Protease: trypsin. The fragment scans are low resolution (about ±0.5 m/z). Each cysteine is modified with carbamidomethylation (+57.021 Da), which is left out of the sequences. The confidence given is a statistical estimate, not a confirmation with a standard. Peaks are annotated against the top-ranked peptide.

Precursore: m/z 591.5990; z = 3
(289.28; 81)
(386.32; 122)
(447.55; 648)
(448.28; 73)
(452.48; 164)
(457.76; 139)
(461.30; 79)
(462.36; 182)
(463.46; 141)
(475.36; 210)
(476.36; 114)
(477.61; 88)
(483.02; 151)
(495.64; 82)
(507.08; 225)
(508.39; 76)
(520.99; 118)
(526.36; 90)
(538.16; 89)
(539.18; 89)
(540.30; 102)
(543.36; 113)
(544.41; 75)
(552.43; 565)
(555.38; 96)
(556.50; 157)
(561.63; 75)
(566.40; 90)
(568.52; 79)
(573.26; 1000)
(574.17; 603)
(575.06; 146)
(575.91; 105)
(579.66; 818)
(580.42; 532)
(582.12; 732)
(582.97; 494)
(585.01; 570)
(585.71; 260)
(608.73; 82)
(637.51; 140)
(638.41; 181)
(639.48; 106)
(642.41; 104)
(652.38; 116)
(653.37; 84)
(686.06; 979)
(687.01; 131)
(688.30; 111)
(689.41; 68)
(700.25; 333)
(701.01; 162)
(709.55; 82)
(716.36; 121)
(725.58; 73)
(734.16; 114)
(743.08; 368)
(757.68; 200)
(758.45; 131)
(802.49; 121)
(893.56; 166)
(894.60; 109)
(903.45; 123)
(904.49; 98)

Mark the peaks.
| m/z | ion |
|---|---|
| 555.38 | y4 |
| 642.41 | y5 |
| 802.49 | y6 |
| 903.45 | y7 |
| 452.48 | y7++ |
| 552.43 | y9++ |
| 608.73 | y10++ |
| 637.51 | y11++ |
| 686.06 | y12++ |
| 566.40 | b10++ |
| 539.18 | b5-H2O |
| 652.38 | b6-H2O |
| 289.28 | y2 or b2 |
| 743.08 | y13++ or b13++ |
| 585.71 | precursor-H2O+++ |

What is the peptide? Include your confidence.
QCNPGISLTCSEHNR
Reliability: 99%

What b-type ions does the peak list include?
b10.

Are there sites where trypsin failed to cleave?
No, none.

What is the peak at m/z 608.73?
mz=608.73; ion=y10++; description=the last 10 residues (ISLTCSEHNR), charge 2+

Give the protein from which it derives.
Uncharacterized protein (A0A8W8KC20), residues 92 to 106 (not unique: other genes encoding it, 2).